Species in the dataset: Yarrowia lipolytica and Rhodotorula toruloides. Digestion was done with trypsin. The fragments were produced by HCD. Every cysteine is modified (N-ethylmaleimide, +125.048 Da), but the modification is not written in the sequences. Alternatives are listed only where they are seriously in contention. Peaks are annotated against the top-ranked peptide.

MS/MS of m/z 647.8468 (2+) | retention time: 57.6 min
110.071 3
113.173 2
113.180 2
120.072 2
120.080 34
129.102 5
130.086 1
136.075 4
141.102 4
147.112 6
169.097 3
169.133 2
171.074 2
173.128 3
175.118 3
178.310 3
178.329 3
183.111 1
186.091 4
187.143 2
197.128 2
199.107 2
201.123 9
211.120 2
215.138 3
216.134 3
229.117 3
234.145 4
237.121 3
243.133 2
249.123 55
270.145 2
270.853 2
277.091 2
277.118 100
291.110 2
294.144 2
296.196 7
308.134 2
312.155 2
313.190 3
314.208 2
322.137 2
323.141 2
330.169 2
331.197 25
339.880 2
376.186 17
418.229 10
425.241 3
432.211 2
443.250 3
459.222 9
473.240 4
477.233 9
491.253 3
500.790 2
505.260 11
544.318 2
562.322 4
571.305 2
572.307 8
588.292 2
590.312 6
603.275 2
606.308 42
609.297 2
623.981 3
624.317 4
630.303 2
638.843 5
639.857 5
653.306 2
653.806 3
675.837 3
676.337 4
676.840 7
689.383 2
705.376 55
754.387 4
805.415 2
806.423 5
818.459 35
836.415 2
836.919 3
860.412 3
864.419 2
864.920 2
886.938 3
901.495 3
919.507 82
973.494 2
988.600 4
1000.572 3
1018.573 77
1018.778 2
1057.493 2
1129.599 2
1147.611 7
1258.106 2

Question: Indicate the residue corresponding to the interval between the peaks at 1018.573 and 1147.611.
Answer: The residue mass of glutamate (E) is 129.043, which matches the gap of 129.038.

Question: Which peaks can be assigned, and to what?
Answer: 120.08 -> imm. F; 129.10 -> y1-H2O; 130.09 -> y1-NH3; 147.11 -> y1; 173.13 -> internal-VT-CO; 183.11 -> internal-VT-H2O; 187.14 -> internal-TL-CO; 197.13 -> internal-TL-H2O; 201.12 -> internal-VT; 215.14 -> internal-TL; 216.13 -> y2-H2O; 229.12 -> internal-EV; 234.15 -> y2; 249.12 -> a2; 277.12 -> b2; 296.20 -> internal-VTL-H2O; 314.21 -> internal-VTL; 331.20 -> y3; 376.19 -> b3; 418.23 -> y4; 443.25 -> internal-EVTL; 459.22 -> b4-H2O; 477.23 -> b4; 500.79 -> y10-H2O 2+; 505.26 -> y5; 562.32 -> a5; 572.31 -> b5-H2O; 588.29 -> y6-H2O; 590.31 -> b5; 606.31 -> y6; 638.84 -> precursor-H2O 2+; 689.38 -> b6; 705.38 -> y7; 818.46 -> y8; 901.50 -> y9-H2O; 919.51 -> y9; 1000.57 -> y10-H2O; 1018.57 -> y10; 1129.60 -> y11-H2O; 1147.61 -> y11

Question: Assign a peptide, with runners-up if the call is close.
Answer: FEVTLVTSSPSK
Confidence: almost certain, 99%